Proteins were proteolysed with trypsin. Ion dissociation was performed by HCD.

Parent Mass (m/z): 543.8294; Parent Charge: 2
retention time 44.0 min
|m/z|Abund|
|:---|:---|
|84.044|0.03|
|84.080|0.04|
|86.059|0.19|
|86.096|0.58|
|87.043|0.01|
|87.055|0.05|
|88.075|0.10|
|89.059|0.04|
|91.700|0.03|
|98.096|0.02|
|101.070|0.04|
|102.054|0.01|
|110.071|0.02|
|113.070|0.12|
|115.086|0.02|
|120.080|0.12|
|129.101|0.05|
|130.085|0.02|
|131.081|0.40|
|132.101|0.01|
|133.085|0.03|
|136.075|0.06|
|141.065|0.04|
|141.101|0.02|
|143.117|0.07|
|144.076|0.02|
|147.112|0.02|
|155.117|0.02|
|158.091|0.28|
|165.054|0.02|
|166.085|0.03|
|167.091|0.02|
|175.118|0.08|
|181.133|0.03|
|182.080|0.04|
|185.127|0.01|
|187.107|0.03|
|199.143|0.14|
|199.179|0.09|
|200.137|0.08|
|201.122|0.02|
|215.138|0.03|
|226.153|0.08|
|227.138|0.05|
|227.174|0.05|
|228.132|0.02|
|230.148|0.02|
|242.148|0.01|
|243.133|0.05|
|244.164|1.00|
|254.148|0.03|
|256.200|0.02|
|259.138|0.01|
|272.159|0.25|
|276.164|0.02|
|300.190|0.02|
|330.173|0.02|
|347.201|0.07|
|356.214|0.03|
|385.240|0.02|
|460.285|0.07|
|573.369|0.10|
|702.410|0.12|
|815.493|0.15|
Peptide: (+57.02)-TLIEILATR [70%]
Fragment annotation:
Imm-E-H2O: 84.044
Imm-L/I: 86.096
Imm-E: 102.054
a(1): 131.081
y(1)-NH3: 158.091
y(1): 175.118
LA internal: 185.127
LI-CO internal: 199.179
IE-CO internal: 215.138
LI internal: 227.174
IE internal: 243.133
a(2): 244.164
b(2)-H2O: 254.148
y(2)-NH3: 259.138
b(2): 272.159
y(2): 276.164
y(3)-NH3: 330.173
y(3): 347.201
LIE internal: 356.214
b(3): 385.240
y(4): 460.285
y(5): 573.369
y(6): 702.410
y(7): 815.493